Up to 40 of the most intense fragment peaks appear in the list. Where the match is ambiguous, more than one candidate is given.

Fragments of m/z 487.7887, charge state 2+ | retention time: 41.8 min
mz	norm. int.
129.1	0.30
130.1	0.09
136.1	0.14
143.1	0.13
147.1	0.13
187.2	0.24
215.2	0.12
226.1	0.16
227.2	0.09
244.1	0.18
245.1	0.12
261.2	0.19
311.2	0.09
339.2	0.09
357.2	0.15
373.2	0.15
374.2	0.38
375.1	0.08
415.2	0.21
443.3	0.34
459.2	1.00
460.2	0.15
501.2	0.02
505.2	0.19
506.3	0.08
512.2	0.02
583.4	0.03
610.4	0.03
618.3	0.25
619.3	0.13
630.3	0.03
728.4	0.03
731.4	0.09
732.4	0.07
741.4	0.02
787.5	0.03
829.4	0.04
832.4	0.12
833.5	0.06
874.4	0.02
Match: AATLIMLNK
Confidence: 0.99
Could also be: n/a
Elemental formula: C43H79N11O12S; Monoisotopic mass: 973.5630 Da; Error: -0.2 ppm; Share of listed intensity explained: 53%; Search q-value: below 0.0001; Order taken from the database: none
Peak annotations: 374.2 y3+; 443.3 y8-H2O++; 129.1 y1-H2O+; 618.3 y5+; 261.2 y2+; 505.2 y4+; 244.1 b3+; 226.1 b3-H2O+; 357.2 b4+; 147.1 y1+; 619.3 y5+ isotope; 143.1 b2+; 832.4 y7+; 339.2 b4-H2O+; 731.4 y6+; 506.3 y4+ isotope; 375.1 y3+ isotope; 833.5 y7+ isotope; 583.4 b6-H2O+

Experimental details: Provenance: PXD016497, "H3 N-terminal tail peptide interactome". Species sampled: Xenopus laevis. Digest: trypsin. The measurements used Orbitrap Fusion as the mass spectrometer and HCD for fragmentation. MS2 resolution: low (0.5 m/z tolerance).